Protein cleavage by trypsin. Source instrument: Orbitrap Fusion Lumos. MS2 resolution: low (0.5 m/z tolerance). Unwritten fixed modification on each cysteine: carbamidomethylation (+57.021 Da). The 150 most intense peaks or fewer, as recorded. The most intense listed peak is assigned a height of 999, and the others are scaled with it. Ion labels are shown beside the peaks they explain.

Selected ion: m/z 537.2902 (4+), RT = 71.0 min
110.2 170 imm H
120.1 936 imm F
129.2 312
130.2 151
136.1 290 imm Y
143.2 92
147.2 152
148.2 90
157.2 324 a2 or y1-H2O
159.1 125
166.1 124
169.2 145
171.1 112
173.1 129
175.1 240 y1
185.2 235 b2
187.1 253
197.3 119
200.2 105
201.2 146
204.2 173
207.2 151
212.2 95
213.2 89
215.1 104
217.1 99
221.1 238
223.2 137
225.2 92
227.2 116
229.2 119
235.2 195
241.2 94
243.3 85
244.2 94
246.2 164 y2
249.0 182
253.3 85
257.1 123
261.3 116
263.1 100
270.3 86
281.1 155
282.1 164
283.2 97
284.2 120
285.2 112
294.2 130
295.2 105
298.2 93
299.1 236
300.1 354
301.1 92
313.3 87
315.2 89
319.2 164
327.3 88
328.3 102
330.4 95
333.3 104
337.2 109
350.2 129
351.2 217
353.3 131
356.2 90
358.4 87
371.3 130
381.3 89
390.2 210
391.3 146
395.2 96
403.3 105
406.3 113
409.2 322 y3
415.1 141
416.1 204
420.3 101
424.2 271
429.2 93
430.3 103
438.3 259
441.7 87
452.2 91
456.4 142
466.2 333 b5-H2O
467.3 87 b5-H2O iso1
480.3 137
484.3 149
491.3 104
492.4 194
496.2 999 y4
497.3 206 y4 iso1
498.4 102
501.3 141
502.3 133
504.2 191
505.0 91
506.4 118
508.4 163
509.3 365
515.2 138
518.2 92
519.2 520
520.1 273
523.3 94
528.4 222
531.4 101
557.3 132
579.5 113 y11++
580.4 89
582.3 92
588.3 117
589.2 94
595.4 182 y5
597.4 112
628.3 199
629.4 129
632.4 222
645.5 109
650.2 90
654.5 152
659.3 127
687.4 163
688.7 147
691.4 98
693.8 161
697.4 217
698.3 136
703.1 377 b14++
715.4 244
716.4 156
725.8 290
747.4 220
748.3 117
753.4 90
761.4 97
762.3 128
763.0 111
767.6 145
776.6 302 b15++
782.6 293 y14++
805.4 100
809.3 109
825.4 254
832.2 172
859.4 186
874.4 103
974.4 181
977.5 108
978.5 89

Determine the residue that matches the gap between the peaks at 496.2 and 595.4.
The gap comes to 99.2. The residue that fits is valine (V), residue mass 99.1.

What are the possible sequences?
{"ALGELVLHRPSSGSFVSYAR": "confident, 99%"}

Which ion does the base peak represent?
The signal at m/z 496.2 is annotated y4: the last 4 residues (SYAR), charge 1+.

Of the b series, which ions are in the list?
b2, b14 and b15.